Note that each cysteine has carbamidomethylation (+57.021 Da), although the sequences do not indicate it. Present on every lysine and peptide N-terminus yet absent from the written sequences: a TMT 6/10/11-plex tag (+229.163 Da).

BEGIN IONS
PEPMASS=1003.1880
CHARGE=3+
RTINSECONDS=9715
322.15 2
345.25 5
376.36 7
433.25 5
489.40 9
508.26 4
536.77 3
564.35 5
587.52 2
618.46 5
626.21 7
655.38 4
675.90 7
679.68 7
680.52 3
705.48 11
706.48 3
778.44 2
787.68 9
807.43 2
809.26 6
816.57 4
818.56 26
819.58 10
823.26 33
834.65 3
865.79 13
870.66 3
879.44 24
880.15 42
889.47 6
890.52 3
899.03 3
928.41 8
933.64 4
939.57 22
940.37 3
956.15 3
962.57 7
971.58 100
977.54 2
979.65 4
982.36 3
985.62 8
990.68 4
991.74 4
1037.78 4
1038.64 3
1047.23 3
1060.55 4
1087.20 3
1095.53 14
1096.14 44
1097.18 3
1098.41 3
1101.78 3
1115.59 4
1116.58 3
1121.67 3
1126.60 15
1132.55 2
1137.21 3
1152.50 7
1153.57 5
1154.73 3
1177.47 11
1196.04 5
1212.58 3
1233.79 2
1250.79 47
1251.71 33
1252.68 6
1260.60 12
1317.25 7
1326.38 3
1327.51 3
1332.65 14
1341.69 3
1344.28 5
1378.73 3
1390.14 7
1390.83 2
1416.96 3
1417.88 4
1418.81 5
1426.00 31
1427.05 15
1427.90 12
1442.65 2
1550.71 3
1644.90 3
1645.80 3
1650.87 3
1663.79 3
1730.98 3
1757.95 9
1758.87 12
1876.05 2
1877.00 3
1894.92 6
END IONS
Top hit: DYFYASRPESQALPYGDISELK (almost certain)
Mods: only the fixed ones
Formula: C132[13C]8H209N29[15N]2O42
Calculated mass: 3006.5380 Da
Mass error: +1.4 ppm
Share of listed intensity explained: 39%
Protein match: N-acetylgalactosaminyltransferase 7 (GALNT7, Q86SF2)
Protein's organism: Homo sapiens
Order not fixed by the main ion series: Y4-A5, S6-R7, P8-Q11, P14-Y15
Fragment assignments: b1 (345.25) | y1 (376.36) | y2 (489.40) | b2 (508.26) | y3 (618.46) | b3 (655.38) | y4 (705.48) | y4 M+1 (706.48) | b11^2 (787.68) | y5 (818.56) | y5 M+1 (819.58) | b12^2 (823.26) | b13^2 (879.44) | b5 (889.47) | b5 M+1 (890.52) | y6 (933.64) | y7 (990.68) | b17^2 or y18^2 (1095.53) | b7-NH3 (1115.59) | b7-NH3 M+1 (1116.58) | b7 (1132.55) | y19^2 (1177.47) | y9 (1250.79) | y9 M+1 (1251.71) | b20^2 (1260.60) | y21^2 (1332.65) | b9-NH3 (1341.69) | b12 (1644.90) | b12 M+1 (1645.80) | b13 (1757.95) | b13 M+1 (1758.87) | y15 (1876.05) | y15 M+1 (1877.00)

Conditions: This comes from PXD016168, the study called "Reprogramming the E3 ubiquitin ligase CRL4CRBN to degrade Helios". Origin (species): Homo sapiens. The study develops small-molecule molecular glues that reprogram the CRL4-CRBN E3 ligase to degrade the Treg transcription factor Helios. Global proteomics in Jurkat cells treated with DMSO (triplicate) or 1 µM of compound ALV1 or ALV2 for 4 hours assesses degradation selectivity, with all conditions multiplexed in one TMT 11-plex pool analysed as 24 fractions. Sample conditions: run type: fraction series; strain: Jurkat; material: cells; health: T-cell acute lymphoblastic leukemia cell line; time: 4 hours; tmt channels: vehicle (DMSO) x3, ALV1 1 µM, ALV2 1 µM; fraction: 22. The proteins had been digested by trypsin. Spectra from Orbitrap Fusion Lumos, fragmentation method CID. MS2 resolution: low (0.5 m/z tolerance).